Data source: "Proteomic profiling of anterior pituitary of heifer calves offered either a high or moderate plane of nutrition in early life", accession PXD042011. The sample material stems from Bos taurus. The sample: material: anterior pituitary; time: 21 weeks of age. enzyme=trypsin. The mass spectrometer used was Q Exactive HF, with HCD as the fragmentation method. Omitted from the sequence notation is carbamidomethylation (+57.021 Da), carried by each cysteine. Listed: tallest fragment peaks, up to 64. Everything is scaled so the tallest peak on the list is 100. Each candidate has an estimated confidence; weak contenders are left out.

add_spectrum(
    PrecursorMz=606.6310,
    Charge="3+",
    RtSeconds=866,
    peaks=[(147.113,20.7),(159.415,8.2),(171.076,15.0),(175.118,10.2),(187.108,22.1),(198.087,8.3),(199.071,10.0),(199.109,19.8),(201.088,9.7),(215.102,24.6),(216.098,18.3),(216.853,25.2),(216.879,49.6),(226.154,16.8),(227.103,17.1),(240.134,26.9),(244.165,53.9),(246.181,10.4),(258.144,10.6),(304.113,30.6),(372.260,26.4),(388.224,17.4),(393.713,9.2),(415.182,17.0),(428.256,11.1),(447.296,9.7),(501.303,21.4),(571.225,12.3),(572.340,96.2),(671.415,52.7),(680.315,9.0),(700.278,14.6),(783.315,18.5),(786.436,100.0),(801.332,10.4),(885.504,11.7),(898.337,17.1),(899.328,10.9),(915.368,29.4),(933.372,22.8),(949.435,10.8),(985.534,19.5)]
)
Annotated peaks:
ion	m/z
y7	786.44
y5	572.34
y2	244.17
y6	671.42
b8-H2O	915.37
internal EK-H2O	240.13
y3	372.26
internal VD	215.10
b8	933.37
internal VD-CO	187.11
y4	501.30
y1	147.11
internal TN	216.10
internal DVAE	415.18
y2-H2O	226.15
b6-H2O	700.28
y8	885.50
internal EK	258.14
b7-H2O	801.33
b2-H2O	199.07
internal AE	201.09
internal TN-H2O	198.09
Suggested sequence: ESKDEETNVDVAEKPK (0.99)
PTMs: none | Monoisotopic mass: 1816.8691 Da | Precursor error: +1.2 ppm | Matched intensity: 65% | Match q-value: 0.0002 | Precursor neutral mass: 1816.871 Da | Order taken from the database: E1-N8